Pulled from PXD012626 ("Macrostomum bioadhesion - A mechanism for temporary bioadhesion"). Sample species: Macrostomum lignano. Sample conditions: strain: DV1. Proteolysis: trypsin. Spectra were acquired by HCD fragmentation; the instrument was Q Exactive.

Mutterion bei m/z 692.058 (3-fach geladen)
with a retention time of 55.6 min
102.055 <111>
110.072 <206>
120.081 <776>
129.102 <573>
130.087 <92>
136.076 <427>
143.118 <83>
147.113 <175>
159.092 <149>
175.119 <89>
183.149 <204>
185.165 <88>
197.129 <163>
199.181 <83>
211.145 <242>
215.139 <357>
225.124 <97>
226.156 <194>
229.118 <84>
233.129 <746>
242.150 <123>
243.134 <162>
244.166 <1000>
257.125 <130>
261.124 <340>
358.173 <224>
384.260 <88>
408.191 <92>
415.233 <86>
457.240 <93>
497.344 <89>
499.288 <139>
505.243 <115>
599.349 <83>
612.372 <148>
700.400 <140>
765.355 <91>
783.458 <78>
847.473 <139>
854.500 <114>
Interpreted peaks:
  147.113 y1 +K
  244.166 y2 +P
  700.400 y7
  847.473 y8 +F
  243.134 b2 +EL
  783.458 b7
  854.500 b8 +A
  129.102 y1-H2O
  130.087 y1-NH3
  226.156 y2-H2O
  415.233 y8-H2O++
  225.124 b2-H2O
  102.055 a1
  215.139 a2
  183.149 int(LP-CO)
  197.129 int(VP)
  211.145 int(LP)
  229.118 int(LD)
  233.129 int(PY-CO)
  257.125 int(ANA)
  261.124 int(PY)
  358.173 int(TANA)
  384.260 int(KLAA)
  408.191 int(PYF)
  120.081 immonium F
  136.076 immonium Y
Proposed peptides:
#1 ELLDKLAALPYFTANAVPK: 0.90
PTMs: none
Chemical formula: C98H156N22O27
Calculated mass: 2073.1510 Da
Explained intensity: 81%
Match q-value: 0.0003
Neutral mass: 2073.152 Da
Stretches of unproven order: E1-L2, L3-A7, L9-Y11, T13-V17